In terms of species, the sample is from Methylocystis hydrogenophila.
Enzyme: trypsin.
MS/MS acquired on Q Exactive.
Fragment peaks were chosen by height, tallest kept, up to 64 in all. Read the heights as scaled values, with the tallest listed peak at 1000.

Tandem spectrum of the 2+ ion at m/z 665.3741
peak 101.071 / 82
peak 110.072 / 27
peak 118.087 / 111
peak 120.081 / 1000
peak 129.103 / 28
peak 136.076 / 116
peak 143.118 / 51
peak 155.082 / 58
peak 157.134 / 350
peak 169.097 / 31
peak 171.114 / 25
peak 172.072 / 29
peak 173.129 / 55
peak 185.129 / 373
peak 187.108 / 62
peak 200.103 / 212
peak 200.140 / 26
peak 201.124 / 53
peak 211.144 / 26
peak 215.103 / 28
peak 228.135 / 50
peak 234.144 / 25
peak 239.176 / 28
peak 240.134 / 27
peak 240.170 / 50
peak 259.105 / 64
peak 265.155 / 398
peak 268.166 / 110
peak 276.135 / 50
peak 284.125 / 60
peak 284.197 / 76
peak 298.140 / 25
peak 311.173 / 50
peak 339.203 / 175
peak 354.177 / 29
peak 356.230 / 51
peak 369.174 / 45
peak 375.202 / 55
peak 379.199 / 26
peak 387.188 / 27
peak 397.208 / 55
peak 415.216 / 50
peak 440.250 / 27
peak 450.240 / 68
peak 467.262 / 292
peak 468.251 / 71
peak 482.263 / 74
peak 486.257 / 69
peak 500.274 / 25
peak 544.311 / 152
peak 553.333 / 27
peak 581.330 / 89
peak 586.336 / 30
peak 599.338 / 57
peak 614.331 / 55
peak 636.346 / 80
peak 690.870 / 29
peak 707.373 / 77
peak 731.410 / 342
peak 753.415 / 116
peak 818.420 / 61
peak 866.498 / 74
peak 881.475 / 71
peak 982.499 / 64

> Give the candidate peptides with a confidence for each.
1) AIVDSIPGIAQFV | 99%

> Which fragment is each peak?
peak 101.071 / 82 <immonium Q>
peak 110.072 / 27 <?>
peak 118.087 / 111 <y1+>
peak 120.081 / 1000 <immonium F>
peak 129.103 / 28 <?>
peak 136.076 / 116 <?>
peak 143.118 / 51 <int. GI-CO>
peak 155.082 / 58 <int. PG>
peak 157.134 / 350 <a2+>
peak 169.097 / 31 <?>
peak 171.114 / 25 <int. GI>
peak 172.072 / 29 <?>
peak 173.129 / 55 <int. SI-CO>
peak 185.129 / 373 <b2+>
peak 187.108 / 62 <int. VD-CO>
peak 200.103 / 212 <int. AQ>
peak 200.140 / 26 <?>
peak 201.124 / 53 <int. SI>
peak 211.144 / 26 <int. IP>
peak 215.103 / 28 <int. VD>
peak 228.135 / 50 <?>
peak 234.144 / 25 <?>
peak 239.176 / 28 <?>
peak 240.134 / 27 <?>
peak 240.170 / 50 <?>
peak 259.105 / 64 <?>
peak 265.155 / 398 <y2+>
peak 268.166 / 110 <int. IPG>
peak 276.135 / 50 <int. QF>
peak 284.125 / 60 <?>
peak 284.197 / 76 <b3+>
peak 298.140 / 25 <?>
peak 311.173 / 50 <?>
peak 339.203 / 175 <int. PGIA>
peak 354.177 / 29 <?>
peak 356.230 / 51 <?>
peak 369.174 / 45 <?>
peak 375.202 / 55 <y3-H2O+>
peak 379.199 / 26 <?>
peak 387.188 / 27 <?>
peak 397.208 / 55 <?>
peak 415.216 / 50 <int. IVDS>
peak 440.250 / 27 <?>
peak 450.240 / 68 <?>
peak 467.262 / 292 <int. PGIAQ>
peak 468.251 / 71 <?>
peak 482.263 / 74 <?>
peak 486.257 / 69 <b5+>
peak 500.274 / 25 <?>
peak 544.311 / 152 <?>
peak 553.333 / 27 <?>
peak 581.330 / 89 <b6-H2O+>
peak 586.336 / 30 <?>
peak 599.338 / 57 <b6+>
peak 614.331 / 55 <int. PGIAQF>
peak 636.346 / 80 <?>
peak 690.870 / 29 <?>
peak 707.373 / 77 <?>
peak 731.410 / 342 <y7+>
peak 753.415 / 116 <b8+>
peak 818.420 / 61 <?>
peak 866.498 / 74 <b9+>
peak 881.475 / 71 <?>
peak 982.499 / 64 <?>

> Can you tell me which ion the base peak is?
m/z 120.081 corresponds to immonium F, i.e. the immonium ion of phenylalanine.

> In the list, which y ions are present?
y1, y2 and y7.

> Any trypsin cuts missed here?
Zero.